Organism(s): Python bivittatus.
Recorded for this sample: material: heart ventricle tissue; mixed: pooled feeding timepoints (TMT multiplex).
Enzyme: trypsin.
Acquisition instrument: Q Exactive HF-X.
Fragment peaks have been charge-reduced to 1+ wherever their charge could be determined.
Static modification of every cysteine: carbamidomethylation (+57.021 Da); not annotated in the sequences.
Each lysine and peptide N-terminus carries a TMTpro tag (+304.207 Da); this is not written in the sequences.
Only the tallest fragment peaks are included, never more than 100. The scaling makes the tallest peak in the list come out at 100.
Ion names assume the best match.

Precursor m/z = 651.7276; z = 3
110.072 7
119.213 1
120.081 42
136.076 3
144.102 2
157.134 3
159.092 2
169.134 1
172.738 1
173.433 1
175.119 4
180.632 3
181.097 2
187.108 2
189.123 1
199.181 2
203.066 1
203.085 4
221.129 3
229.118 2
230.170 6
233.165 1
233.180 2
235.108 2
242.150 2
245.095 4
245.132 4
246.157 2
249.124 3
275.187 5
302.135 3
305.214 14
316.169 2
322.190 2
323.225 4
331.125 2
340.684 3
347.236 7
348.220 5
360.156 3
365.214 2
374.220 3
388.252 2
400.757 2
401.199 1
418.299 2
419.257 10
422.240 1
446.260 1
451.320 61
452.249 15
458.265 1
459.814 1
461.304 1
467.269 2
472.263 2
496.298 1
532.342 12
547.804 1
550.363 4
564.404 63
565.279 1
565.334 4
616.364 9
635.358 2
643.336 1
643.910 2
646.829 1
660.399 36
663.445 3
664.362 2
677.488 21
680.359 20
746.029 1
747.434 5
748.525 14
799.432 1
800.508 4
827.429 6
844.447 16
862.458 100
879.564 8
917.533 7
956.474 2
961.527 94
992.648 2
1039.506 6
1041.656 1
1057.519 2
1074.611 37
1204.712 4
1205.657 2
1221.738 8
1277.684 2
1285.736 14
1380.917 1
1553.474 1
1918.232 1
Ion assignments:
y1	451.320
y2	564.404
y3	677.488
y4	748.525
y5	879.564
y6	992.648
b1	419.257
b2	532.342
b3	660.399
b4	747.434
b5	862.458
b6	961.527
b7	1074.611
b8	1205.657
b5-H2O	844.447
int. SD	203.066
int. MA	203.085
int. LQ	242.150
int. LM	245.132
int. SDV	302.135
int. LMA	316.169
int. QSD	331.125
tag ion	305.214
Possible identities:
1. NLQSDVLMAIIK [firm]
Modified residues: only the fixed ones
Molecular formula: C75[13C]14H155N17[15N]4O24S
Calculated mass: 1952.1626 Da
Mass error: -0.8 ppm
Intensity explained: 64%
Backbone bonds with an ion: 11 of 11
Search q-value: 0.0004
From protein: ATP-dependent DNA/RNA helicase DHX36 (DHX36, A0A9F2R163)
Location: 325-336
Observed mass: 1952.161 Da
Residues whose order the peaks leave open: none